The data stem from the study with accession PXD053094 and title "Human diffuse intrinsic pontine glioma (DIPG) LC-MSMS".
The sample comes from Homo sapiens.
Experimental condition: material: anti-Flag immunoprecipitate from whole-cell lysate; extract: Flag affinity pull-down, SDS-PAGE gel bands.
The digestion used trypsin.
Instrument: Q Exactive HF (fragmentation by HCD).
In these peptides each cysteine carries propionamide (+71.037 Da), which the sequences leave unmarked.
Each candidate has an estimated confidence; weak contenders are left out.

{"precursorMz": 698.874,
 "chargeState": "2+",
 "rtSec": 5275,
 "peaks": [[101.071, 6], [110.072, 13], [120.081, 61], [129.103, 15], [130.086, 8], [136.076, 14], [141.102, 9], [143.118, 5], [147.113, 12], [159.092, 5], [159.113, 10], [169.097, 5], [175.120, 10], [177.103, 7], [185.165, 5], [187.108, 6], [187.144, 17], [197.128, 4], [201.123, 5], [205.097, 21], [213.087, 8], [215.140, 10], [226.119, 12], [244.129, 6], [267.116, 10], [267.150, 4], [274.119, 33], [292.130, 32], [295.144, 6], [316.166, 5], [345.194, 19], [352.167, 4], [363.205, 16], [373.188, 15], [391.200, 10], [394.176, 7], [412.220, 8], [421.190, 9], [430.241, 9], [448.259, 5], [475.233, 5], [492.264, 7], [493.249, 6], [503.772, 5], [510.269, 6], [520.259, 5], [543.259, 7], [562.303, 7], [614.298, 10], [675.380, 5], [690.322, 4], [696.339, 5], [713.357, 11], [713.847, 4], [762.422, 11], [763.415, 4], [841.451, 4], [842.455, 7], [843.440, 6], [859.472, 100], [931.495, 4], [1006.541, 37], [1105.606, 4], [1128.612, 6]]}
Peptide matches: {"FGSVFPSLNMAVK": 0.99}
Calculated mass: 1395.7221 Da
Share of listed intensity explained: 68%
Bond coverage: 9 of 12
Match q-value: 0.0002
Source protein: Bridging integrator 3 (BIN3, Q9NQY0)
Measured neutral mass: 1395.733 Da
Residues whose order the peaks leave open: F1-G2, M10-V12
Peak assignments: imm F (120.081); y1-H2O (129.103); y1-NH3 (130.086); y1 (147.113); internal SV-CO (159.113); internal SV-H2O (169.097); a2 (177.103); internal SV (187.108); internal SL (201.123); b2 (205.097); internal GSV-H2O (226.119); internal GSV (244.129); b3-H2O (274.119); b3 (292.130); a4 (363.205); b4-H2O (373.188); b4 (391.200); internal PSLN (412.220); y8 2+ (430.241); y4 (448.259); y9 2+ (503.772); b5-H2O (520.259); internal PSLNM (543.259); y5 (562.303); internal PSLNMA (614.298); y6 (675.380); y7 (762.422); y8-H2O (841.451); y8-NH3 (842.455); y8 (859.472); y9 (1006.541); y10 (1105.606)